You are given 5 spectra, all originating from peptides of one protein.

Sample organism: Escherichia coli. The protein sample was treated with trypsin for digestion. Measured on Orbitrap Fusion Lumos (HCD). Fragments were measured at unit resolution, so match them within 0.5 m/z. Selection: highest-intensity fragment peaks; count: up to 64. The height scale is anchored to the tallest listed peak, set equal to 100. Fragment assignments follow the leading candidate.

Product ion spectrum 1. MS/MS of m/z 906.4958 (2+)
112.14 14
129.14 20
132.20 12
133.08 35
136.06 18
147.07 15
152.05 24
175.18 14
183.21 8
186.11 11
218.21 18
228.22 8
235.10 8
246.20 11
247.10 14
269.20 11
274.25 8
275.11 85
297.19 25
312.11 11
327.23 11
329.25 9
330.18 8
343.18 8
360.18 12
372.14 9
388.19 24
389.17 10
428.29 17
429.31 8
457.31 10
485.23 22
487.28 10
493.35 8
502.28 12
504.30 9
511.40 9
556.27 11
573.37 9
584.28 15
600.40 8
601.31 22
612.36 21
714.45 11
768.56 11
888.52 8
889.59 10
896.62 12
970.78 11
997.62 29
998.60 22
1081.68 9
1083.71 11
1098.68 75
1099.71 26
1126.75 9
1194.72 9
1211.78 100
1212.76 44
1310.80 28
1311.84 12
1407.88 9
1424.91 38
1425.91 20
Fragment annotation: 147.07 [y1], 218.21 [y2], 428.29 [y4], 612.36 [y6], 768.56 [y7], 896.62 [y8], 997.62 [y9], 1098.68 [y10], 1211.78 [y11], 1310.80 [y12], 1424.91 [y13], 275.11 [b3], 388.19 [b4], 502.28 [b5], 601.31 [b6], 714.45 [b7], 129.14 [y1-H2O], 1194.72 [y11-NH3], 485.23 [b5-NH3], 584.28 [b6-NH3], 247.10 [a3], 360.18 [a4], 573.37 [a6], 888.52 [a9], 998.60 [y9 iso1], 1099.71 [y10 iso1], 1212.76 [y11 iso1], 1311.84 [y12 iso1], 1425.91 [y13 iso1]
Proposed peptides:
  GGC[+57.0215]INVLTTQRPSPLAK | 99%

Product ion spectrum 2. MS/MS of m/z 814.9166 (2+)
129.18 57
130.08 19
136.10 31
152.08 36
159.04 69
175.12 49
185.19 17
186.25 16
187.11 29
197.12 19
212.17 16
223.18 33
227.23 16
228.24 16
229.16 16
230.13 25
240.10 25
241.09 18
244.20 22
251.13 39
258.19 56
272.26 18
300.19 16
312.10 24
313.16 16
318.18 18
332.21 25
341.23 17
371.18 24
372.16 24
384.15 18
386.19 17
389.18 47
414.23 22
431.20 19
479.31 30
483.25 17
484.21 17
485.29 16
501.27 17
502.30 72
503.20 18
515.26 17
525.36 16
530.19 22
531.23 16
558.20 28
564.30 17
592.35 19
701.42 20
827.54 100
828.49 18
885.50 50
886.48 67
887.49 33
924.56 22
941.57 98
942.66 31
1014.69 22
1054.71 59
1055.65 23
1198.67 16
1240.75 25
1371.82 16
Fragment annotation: 175.12 [y1], 431.20 [y3], 502.30 [y4], 827.54 [y7], 941.57 [y8], 1054.71 [y9], 1240.75 [y10], 1371.82 [y11], 258.19 [b2], 389.18 [b3], 1198.67 [b10], 924.56 [y8-NH3], 240.10 [b2-H2O], 371.18 [b3-H2O], 372.16 [b3-NH3], 558.20 [b4-NH3], 230.13 [a2], 414.23 [y7 2+ or y3-NH3], 159.04 [imm(W)], 503.20 [y4 iso1], 828.49 [y7 iso1], 942.66 [y8 iso1], 1055.65 [y9 iso1]
Proposed peptides:
  QEMWINPLDAQKR | 99%

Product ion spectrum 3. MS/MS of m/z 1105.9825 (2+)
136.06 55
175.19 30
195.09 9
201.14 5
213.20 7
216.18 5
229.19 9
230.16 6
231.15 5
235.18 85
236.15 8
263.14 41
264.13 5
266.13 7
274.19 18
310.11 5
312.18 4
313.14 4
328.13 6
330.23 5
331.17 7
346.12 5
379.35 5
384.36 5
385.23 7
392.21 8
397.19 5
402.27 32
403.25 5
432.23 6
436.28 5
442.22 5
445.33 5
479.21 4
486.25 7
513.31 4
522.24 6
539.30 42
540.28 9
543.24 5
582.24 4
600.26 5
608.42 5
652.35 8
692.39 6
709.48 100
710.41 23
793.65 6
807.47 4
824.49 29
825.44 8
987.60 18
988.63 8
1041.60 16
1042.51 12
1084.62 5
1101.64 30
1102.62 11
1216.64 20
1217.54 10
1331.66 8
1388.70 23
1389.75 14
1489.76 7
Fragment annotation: 175.19 [y1], 274.19 [y2], 402.27 [y3], 539.30 [y4], 652.35 [y5], 709.48 [y6], 824.49 [y7], 987.60 [y8], 1101.64 [y9], 1216.64 [y10], 1331.66 [y11], 1388.70 [y12], 1489.76 [y13], 263.14 [b2], 392.21 [b3], 608.42 [b5], 384.36 [y3-H2O], 385.23 [y3-NH3], 522.24 [y4-NH3], 692.39 [y6-NH3], 807.47 [y7-NH3], 1084.62 [y9-NH3], 235.18 [a2], 403.25 [y3 iso1], 540.28 [y4 iso1], 710.41 [y6 iso1], 825.44 [y7 iso1], 988.63 [y8 iso1], 1102.62 [y9 iso1], 1217.54 [y10 iso1], 1389.75 [y12 iso1]
Proposed peptides:
  YVETDNTGDDNYDGLHQVR | 99%

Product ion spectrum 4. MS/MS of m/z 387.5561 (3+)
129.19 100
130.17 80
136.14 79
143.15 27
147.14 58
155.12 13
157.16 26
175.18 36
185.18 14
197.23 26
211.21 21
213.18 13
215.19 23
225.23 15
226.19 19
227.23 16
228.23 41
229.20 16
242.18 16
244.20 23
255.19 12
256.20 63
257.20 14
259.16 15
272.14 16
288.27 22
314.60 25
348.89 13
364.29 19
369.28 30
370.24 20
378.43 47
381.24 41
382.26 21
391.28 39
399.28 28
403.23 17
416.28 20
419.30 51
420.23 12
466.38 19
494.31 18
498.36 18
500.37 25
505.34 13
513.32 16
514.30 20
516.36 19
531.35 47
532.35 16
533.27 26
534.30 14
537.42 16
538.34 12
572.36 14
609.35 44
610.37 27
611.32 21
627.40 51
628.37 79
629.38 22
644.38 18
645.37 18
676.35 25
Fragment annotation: 147.14 [y1], 416.28 [y3], 531.35 [y4], 628.37 [y5], 256.20 [b2], 419.30 [b3], 533.27 [b4], 399.28 [y3-NH3], 228.23 [a2], 391.28 [a3], 136.14 [imm(Y)], 420.23 [b3 iso1], 532.35 [y4 iso1], 629.38 [y5 iso1]
Proposed peptides:
  RVYNPDRLK | 99%

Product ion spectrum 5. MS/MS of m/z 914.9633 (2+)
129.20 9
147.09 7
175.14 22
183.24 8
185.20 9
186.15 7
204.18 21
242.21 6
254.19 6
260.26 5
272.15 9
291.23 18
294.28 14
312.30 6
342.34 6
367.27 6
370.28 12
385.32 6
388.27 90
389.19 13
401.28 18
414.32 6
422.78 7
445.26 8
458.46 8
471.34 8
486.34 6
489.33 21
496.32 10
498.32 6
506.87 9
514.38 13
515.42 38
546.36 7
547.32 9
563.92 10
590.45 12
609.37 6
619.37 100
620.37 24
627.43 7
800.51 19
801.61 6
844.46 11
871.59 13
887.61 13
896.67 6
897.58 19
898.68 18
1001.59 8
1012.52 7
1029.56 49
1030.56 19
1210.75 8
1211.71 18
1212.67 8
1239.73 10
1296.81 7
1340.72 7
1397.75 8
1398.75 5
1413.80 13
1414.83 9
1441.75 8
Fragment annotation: 147.09 [y1], 204.18 [y2], 291.23 [y3], 388.27 [y4], 489.33 [y5], 590.45 [y6], 800.51 [y8], 1210.75 [y12], 619.37 [b5], 844.46 [b7], 1029.56 [b9], 515.42 [b9 2+], 563.92 [b10 2+], 1239.73 [b11], 1340.72 [b12], 1441.75 [b13], 129.20 [y1-H2O], 370.28 [y4-H2O], 471.34 [y5-H2O], 896.67 [y9-H2O], 486.34 [b4-H2O], 1012.52 [b9-NH3], 1001.59 [a9], 1211.71 [a11], 1413.80 [a13], 897.58 [y9-NH3 or b8-H2O], 389.19 [y4 iso1], 620.37 [b5 iso1], 801.61 [y8 iso1], 1030.56 [b9 iso1]
Proposed peptides:
  AFREDPQANPLTTPSGK | 99%

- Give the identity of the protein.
  Dimethyl sulfoxide reductase DmsA (dmsA, P18775).

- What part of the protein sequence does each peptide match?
  YVETDNTGDDNYDGLHQVR (84-102), RVYNPDRLK (113-121), AFREDPQANPLTTPSGK (633-649), QEMWINPLDAQKR (722-734), GGCINVLTTQRPSPLAK (784-800).

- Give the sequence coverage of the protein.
  A total of 75 of 814 residues (9%).